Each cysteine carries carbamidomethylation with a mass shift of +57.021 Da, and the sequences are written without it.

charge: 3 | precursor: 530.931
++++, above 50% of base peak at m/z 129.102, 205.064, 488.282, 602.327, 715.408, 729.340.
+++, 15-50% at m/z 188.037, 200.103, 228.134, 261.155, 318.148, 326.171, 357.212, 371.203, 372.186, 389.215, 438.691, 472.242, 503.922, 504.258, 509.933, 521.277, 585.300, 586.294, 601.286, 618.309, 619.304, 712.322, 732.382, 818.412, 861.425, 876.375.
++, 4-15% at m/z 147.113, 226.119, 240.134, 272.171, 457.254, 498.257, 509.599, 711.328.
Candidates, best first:
#1 KEVDEQM[Oxidation]LNVQNK (near certain)
Modified residues: oxidation on M7; Theoretical neutral mass: 1589.7719 Da; Bond coverage: 10 of 12; Neutral mass: 1589.771 Da; Residues the ladder does not order: K1-V3
Peak assignments:
ion	m/z
y1-H2O	129.102
y1	147.113
int. LN	228.134
b2-H2O	240.134
y2	261.155
b3	357.212
y3-H2O	371.203
y3-NH3	372.186
y3	389.215
b7 2+	438.691
b4	472.242
y4	488.282
precursor-CH4SO 3+	509.599
precursor-CH4SO 3+ M+1	509.933
y5-NH3	585.300
b5	601.286
y5	602.327
b6-H2O	711.328
y6	715.408
b6	729.340
b7	876.375

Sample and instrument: The analysed material came from Homo sapiens. These are HCD spectra.